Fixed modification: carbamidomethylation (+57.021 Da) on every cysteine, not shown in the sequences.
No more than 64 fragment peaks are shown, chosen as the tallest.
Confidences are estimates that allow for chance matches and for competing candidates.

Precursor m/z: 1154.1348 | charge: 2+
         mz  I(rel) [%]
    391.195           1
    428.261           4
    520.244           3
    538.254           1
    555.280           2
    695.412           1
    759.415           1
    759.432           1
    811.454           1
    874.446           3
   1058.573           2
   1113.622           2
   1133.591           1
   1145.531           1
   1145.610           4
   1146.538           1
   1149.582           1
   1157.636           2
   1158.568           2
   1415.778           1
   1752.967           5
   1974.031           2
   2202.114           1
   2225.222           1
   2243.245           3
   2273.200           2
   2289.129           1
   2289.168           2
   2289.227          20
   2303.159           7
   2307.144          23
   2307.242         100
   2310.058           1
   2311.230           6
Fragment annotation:
mz,ion
428.261,y4
759.415,y7 +AM[Oxidation]I
874.446,y8 +D
1058.573,y10 +AI
1157.636,y11 +V
1752.967,y17
555.280,b5
538.254,b5-NH3
1133.591,b11-NH3
1415.778,b14-H2O
1145.610,prec-NH3^2
2307.242,prec
First choice: QPVTEPLQSGIVAIDAM[Oxidation]IPVGR
Confidence: 90%
Mods: oxidation on M17
Formula: C101H171N27O32S
Monoisotopic mass: 2306.2304 Da
Matched intensity: 60%
Cleavages seen: 6 of 21
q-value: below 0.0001
Taxon: Chryseobacterium nematophagum
Residues whose order the peaks leave open: Q1-E5, P6-I11, A13-I14, A16-I18, P19-R22

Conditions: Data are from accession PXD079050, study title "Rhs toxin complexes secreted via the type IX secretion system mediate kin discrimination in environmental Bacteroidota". This one is from Chryseobacterium nematophagum. Experimental condition: material: culture supernatant (secreted proteins); time: overnight culture; extract: TCA precipitation. Protease: trypsin. The instrument used was timsTOF HT.